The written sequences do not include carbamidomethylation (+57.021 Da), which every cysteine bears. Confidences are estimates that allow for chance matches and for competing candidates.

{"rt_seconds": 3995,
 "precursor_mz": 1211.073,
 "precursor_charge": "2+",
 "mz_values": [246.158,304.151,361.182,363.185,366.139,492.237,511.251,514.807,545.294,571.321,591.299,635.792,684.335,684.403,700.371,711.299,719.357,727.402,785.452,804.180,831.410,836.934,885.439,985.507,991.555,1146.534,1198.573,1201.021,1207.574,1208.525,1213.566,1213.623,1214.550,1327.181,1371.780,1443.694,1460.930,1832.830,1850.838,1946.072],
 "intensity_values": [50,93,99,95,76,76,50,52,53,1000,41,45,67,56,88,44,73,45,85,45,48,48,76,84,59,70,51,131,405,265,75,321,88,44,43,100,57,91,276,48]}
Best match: AVMDLLGMQTCEGTETIPLN[Deamidated]AR [likely] or AVMDLLGMQTCEGTETIPLNAR[Deamidated] [unlikely]
Protein: Coatomer subunit gamma (At4g34450, Q0WW26); Residues: 811-832; Protein's organism: Arabidopsis thaliana; Neutral mass: 2420.131 Da
Peak labels under the best match: 246.16 -> y2, 361.18 -> y3, 571.32 -> y5, 684.40 -> y6, 700.37 -> b7, 785.45 -> y7, 831.41 -> b8, 1832.83 -> b17-18, 1850.84 -> b17

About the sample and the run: The biological material was derived from Arabidopsis thaliana. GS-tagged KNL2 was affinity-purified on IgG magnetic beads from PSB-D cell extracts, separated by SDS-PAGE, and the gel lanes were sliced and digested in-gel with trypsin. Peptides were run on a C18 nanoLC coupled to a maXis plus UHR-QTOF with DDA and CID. Conditions of this sample: extract: IgG bead affinity purification, in-gel tryptic digest. Digestion: trypsin. These spectra were measured on maXis.